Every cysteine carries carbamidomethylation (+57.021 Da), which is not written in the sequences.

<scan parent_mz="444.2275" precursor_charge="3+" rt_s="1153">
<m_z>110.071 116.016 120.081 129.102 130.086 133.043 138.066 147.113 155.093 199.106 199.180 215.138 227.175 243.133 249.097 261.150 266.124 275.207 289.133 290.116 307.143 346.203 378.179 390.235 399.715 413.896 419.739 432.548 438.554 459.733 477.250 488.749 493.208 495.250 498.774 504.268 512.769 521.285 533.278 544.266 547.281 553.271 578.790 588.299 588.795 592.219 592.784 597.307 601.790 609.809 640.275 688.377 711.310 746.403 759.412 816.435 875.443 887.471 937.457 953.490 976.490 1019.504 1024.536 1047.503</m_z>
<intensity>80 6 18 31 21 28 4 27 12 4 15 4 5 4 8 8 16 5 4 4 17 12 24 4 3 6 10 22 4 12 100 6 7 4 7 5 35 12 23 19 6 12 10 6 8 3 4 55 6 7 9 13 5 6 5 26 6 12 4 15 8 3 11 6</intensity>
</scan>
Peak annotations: y1 +K at 147.113, y2 +C at 307.143, y3 +A at 378.179, y4 +D at 493.208, y5 +F at 640.275, y6 +A at 711.310, y9(2+) +VRV at 533.278, y10(2+) +Q at 597.307, b2 +HQ at 266.124, b4(2+) +VR at 261.150, b6(2+) +VA at 346.203, b7(2+) +F at 419.739, b8 +D at 953.490, b8(2+) at 477.250, b9 +A at 1024.536, b9(2+) at 512.769, b10(2+) +C at 592.784, y1-H2O at 129.102, y1-NH3 at 130.086, y2-H2O at 289.133, y2-NH3 at 290.116, y10-H2O(2+) at 588.299, y10-NH3(2+) at 588.795, b2-NH3 at 249.097, b4-NH3 at 504.268, precursor-NH3(3+) at 438.554, imm. H at 110.071, imm. F at 120.081, imm. C(cam) at 133.043
Best hit: HQVRVAFDACK
Reliability: firm, 99%
Other candidates: -
PTMs: only the fixed ones; Formula: C57H91N19O16S; Precursor error: -0.4 ppm; Matched intensity: 68%; Cleavages seen: 9 of 10

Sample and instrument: Experimental condition: run type: standard; material: synthetic tryptic peptide pool. Instrument: Orbitrap Fusion ETD, HCD. The peptides are synthetic standards.